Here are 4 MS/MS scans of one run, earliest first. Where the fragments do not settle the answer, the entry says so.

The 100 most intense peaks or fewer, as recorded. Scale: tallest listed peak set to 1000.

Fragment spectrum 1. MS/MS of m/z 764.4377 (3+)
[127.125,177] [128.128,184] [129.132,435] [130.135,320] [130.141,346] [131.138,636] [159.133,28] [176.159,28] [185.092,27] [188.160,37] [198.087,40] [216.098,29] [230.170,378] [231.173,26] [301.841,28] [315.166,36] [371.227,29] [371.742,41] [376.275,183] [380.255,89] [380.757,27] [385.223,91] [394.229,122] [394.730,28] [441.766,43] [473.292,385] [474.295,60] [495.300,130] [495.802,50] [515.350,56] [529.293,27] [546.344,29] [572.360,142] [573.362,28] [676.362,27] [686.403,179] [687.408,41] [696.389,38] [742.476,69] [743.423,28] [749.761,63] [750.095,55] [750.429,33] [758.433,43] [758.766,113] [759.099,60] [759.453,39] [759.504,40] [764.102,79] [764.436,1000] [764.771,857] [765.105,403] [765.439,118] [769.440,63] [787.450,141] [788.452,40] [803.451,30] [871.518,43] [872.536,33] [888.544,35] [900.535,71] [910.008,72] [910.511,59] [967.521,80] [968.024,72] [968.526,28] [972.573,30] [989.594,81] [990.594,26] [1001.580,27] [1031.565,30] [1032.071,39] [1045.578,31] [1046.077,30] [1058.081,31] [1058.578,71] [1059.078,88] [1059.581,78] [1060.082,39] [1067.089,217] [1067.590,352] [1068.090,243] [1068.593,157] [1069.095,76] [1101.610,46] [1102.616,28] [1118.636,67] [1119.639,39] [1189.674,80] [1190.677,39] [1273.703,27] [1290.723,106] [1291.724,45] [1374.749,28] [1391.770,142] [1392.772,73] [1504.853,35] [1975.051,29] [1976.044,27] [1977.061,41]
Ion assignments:
376.275  y(1) +K[TMT6plex]
759.504  y(4) +NLR
380.255  y(4)^2
888.544  y(5) +E
989.594  y(6) +T
495.300  y(6)^2
1118.636  y(7) +E
1189.674  y(8) +A
1290.723  y(9) +T
1391.770  y(10) +T
696.389  y(10)^2
1504.853  y(11) +L
803.451  y(12)^2 +T
910.008  y(14)^2 +VN
967.521  y(15)^2 +D
473.292  b(2) +[TMT6plex]-KD
572.360  b(3) +V
686.403  b(4) +N
787.450  b(5) +T
394.229  b(5)^2
900.535  b(6) +L
1001.580  b(7) +T
515.350  y(2)-17
742.476  y(4)-17
371.742  y(4)-17^2
871.518  y(5)-17
972.573  y(6)-17
1101.610  y(7)-17
1273.703  y(9)-17
1374.749  y(10)-17
769.440  b(5)-18
385.223  b(5)-18^2
441.766  b(6)-18^2
759.453  a(5)
872.536  a(6)
758.433  p-18^3
758.766  p-17^3
764.436  p^3
198.087  NT-18 internal
216.098  NT internal
315.166  VNT internal
230.170  intact tag
127.125  reporter ion
128.128  reporter ion
129.132  reporter ion
130.135  reporter ion
130.141  reporter ion
131.138  reporter ion
231.173  intact tag M+1
380.757  y(4)^2 M+1
394.730  b(5)^2 M+1
474.295  b(2) M+1
495.802  y(6)^2 M+1
573.362  b(3) M+1
687.408  b(4) M+1
759.099  p-17^3 M+1
764.771  p^3 M+1
765.105  p^3 M+2
765.439  p^3 M+3
788.452  b(5) M+1
910.511  y(14)^2 M+1
968.024  y(15)^2 M+1
968.526  y(15)^2 M+2
990.594  y(6) M+1
1102.616  y(7)-17 M+1
1119.639  y(7) M+1
1190.677  y(8) M+1
1291.724  y(9) M+1
1392.772  y(10) M+1
Call: [TMT6plex]-KDVNTLTTAETENLRK[TMT6plex]
P(correct): 65%
Competing matches: K[TMT6plex]DVNTLTTAETENLRK[TMT6plex] (35%)

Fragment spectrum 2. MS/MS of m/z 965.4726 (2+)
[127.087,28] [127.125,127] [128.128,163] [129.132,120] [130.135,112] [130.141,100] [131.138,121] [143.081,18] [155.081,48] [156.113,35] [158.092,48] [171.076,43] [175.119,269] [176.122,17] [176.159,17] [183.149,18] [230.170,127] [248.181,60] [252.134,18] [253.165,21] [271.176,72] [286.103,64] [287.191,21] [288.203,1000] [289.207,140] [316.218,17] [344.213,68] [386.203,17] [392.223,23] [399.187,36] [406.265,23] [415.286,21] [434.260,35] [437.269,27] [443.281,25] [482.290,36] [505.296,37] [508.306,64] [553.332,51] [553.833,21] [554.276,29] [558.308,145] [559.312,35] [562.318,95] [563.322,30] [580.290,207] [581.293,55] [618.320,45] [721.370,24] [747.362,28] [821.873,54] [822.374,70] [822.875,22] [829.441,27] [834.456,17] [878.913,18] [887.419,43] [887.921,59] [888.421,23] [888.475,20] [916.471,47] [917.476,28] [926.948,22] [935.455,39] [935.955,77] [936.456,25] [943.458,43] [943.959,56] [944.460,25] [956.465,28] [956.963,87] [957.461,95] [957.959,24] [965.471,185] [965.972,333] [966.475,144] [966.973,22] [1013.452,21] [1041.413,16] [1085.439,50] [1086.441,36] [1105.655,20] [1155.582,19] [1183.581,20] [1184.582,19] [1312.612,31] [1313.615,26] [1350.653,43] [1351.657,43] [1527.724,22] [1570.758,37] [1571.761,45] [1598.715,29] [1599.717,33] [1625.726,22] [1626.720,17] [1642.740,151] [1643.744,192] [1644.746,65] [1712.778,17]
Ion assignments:
175.119  y(1) +R
288.203  y(2) +L
618.320  y(5) +TND
747.362  y(6) +E
1350.653  y(11)
344.213  b(1) +[TMT6plex]-N
443.281  b(2) +V
580.290  b(3) +D[Cation:Na]
1183.581  b(8)
1312.612  b(9) +E
1527.724  b(11) +TN
1642.740  b(12) +D
158.092  y(1)-17
271.176  y(2)-17
386.203  y(3)-17
1625.726  b(12)-17
316.218  a(1)
415.286  a(2)
1155.582  a(8)
956.465  p-18^2
956.963  p-17^2
965.471  p^2
230.170  intact tag
127.125  reporter ion
128.128  reporter ion
129.132  reporter ion
130.135  reporter ion
130.141  reporter ion
131.138  reporter ion
176.122  y(1) M+1
289.207  y(2) M+1
581.293  b(3) M+1
957.461  p-17^2 M+1
957.959  p-17^2 M+2
965.972  p^2 M+1
966.475  p^2 M+2
966.973  p^2 M+3
1184.582  b(8) M+1
1313.615  b(9) M+1
1351.657  y(11) M+1
1626.720  b(12)-17 M+1
1643.744  b(12) M+1
1644.746  b(12) M+2
Call: [TMT6plex]-NVDYLTPEETNDLR, carrying a sodium ion in place of a proton (+21.982 Da) at an undetermined site
P(correct): 90%
From protein: Hemocyanin type 1 (A0A7R6RYX0)

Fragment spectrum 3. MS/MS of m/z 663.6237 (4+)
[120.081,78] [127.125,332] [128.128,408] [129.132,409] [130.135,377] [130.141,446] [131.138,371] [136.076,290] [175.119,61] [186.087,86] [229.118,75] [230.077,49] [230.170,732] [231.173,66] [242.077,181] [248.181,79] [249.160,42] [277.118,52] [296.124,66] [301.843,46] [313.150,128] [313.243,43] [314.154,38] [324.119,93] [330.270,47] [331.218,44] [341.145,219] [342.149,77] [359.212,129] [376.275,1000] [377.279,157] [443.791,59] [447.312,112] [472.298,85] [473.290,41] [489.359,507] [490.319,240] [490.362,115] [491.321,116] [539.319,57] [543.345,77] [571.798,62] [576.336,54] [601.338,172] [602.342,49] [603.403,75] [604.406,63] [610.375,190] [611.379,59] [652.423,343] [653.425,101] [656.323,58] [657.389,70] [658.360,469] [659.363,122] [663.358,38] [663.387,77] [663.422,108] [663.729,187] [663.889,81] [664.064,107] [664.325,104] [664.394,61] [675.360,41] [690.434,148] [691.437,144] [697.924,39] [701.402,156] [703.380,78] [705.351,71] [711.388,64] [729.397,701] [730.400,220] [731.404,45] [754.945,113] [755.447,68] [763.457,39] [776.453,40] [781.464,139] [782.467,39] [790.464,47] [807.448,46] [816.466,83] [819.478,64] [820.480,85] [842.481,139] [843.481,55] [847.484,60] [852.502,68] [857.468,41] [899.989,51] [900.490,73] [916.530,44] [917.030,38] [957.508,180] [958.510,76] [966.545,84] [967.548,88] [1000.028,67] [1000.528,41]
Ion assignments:
376.275  y(1) +K[TMT6plex]
489.359  y(2) +L
652.423  y(3) +Y
781.464  y(4) +E
852.502  y(5) +A
966.545  y(6) +N
697.924  y(8)^2 +K[TMT6plex]A
754.945  y(9)^2 +N
790.464  y(10)^2 +A
847.484  y(11)^2 +N
359.212  b(1) +[TMT6plex]-E
472.298  b(2) +L
601.338  b(3) +E
658.360  b(4) +G
729.397  b(5) +A
842.481  b(6) +L
957.508  b(7) +D
807.448  b(11)^2
899.989  b(13)^2 +AN
1000.028  b(15)^2 +AE
763.457  y(4)-18
711.388  b(5)-18
331.218  a(1)
701.402  a(5)
186.087  NA internal
229.118  LD internal
230.077  DN internal
543.345  ANK[TMT6plex] internal
657.389  NANK[TMT6plex] internal
136.076  Imm-Y
230.170  intact tag
127.125  reporter ion
128.128  reporter ion
129.132  reporter ion
130.135  reporter ion
130.141  reporter ion
131.138  reporter ion
231.173  intact tag M+1
377.279  y(1) M+1
490.362  y(2) M+1
602.342  b(3) M+1
653.425  y(3) M+1
659.363  b(4) M+1
730.400  b(5) M+1
731.404  b(5) M+2
755.447  y(9)^2 M+1
782.467  y(4) M+1
843.481  b(6) M+1
900.490  b(13)^2 M+1
958.510  b(7) M+1
967.548  y(6) M+1
1000.528  b(15)^2 M+1
Call: [TMT6plex]-ELEGALDNANK[TMT6plex]ANAEYLK[TMT6plex] as its M+1 isotope
P(correct): 99%
Theoretical neutral mass: 2649.4582 Da | Intensity explained: 71% | From protein: Paramyosin (A0A286QYA2)

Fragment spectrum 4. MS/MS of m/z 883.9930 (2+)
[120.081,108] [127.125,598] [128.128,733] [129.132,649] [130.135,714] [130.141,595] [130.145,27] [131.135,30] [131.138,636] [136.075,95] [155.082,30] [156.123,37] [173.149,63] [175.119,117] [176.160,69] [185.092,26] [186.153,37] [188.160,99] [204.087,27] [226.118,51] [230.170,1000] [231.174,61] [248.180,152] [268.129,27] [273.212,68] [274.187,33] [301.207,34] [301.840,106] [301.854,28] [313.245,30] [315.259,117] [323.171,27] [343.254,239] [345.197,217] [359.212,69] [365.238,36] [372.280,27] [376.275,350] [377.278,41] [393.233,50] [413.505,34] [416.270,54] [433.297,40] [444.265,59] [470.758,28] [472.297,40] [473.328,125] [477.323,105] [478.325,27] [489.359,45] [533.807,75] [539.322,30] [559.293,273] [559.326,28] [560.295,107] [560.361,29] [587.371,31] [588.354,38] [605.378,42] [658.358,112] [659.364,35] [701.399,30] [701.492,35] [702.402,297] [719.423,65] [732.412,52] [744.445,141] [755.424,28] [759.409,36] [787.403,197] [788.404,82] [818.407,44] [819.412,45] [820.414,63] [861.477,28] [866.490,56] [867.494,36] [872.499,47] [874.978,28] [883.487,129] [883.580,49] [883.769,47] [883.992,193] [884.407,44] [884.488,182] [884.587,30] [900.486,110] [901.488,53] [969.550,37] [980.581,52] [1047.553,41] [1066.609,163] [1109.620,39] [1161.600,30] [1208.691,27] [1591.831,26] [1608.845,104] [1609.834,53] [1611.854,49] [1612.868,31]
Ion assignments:
376.275  y(1) +K[TMT6plex]
477.323  y(2) +T
605.378  y(3) +Q
719.423  y(4) +N
866.490  y(5) +F
345.197  b(1) +[TMT6plex]-D
444.265  b(2) +V
559.293  b(3) +D
658.358  b(4) +V
787.403  b(5) +E
900.486  b(6) +L
1047.553  b(7) +F
1161.600  b(8) +N
587.371  y(3)-18
588.354  y(3)-17
702.402  y(4)-17
416.270  a(2)
759.409  a(5)
874.978  p-17^2
883.487  p^2
120.081  Imm-F
230.170  intact tag
127.125  reporter ion
128.128  reporter ion
129.132  reporter ion
130.135  reporter ion
130.141  reporter ion
130.145  reporter ion
131.135  reporter ion
131.138  reporter ion
231.174  intact tag M+1
377.278  y(1) M+1
478.325  y(2) M+1
560.295  b(3) M+1
659.364  b(4) M+1
788.404  b(5) M+1
867.494  y(5) M+1
883.992  p^2 M+1
884.488  p^2 M+2
901.488  b(6) M+1
Call: [TMT6plex]-DVDVELFNQTK[TMT6plex] as its M+1 isotope
P(correct): 99%
Theoretical neutral mass: 1764.9664 Da | Intensity explained: 70% | From protein: Hemocyanin type 1 (A0A7R6RYX0)

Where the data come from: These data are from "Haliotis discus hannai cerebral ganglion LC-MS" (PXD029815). The sample was sourced from Haliotis discus hannai. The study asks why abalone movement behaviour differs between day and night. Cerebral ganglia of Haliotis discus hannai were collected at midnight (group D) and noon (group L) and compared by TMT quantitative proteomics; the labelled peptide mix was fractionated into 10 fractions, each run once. Enzyme: trypsin. Mass spectrometer: LTQ FT. Fragmentation method: HCD.